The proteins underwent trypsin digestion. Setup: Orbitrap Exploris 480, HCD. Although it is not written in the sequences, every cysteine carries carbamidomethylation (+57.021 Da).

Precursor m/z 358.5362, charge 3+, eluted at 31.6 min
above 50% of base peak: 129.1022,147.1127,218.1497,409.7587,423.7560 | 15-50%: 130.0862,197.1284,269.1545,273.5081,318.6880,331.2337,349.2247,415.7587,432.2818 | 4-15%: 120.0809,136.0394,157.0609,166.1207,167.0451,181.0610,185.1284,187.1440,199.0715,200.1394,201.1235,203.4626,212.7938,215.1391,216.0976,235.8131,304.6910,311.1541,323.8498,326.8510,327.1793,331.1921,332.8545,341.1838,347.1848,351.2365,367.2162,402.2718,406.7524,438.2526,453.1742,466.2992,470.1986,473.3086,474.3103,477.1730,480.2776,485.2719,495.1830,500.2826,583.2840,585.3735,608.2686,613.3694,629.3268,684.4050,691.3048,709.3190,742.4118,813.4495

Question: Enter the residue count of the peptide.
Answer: The peptide is 9 residues long.

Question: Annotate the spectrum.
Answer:
* 147.1127 = y1
* 129.1022 = y1-18
* 218.1497 = y2
* 130.0862 = y1-17
* 331.2337 = y3
* 415.7587 = y7(2+)
* 432.2818 = y4
* 351.2365 = y6(2+)
* 406.7524 = y7-18(2+)
* 200.1394 = y2-18
* 216.0976 = a2
* 480.2776 = y8(2+)
* 166.1207 = y3(2+)
* 201.1235 = y2-17
* 500.2826 = ERLT internal

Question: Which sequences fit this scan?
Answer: NEERLTIAK, probability 99%

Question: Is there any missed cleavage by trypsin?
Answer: After R4; 1 in total.

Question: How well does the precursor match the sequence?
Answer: Calculated m/z 358.5365 implies an error of -0.8 ppm.

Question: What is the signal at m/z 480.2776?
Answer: m/z 480.2776 is identified as y8(2+), representing the last 8 residues (EERLTIAK), charge 2+.

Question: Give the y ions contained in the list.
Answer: y1, y2, y3, y4, y6, y7 and y8.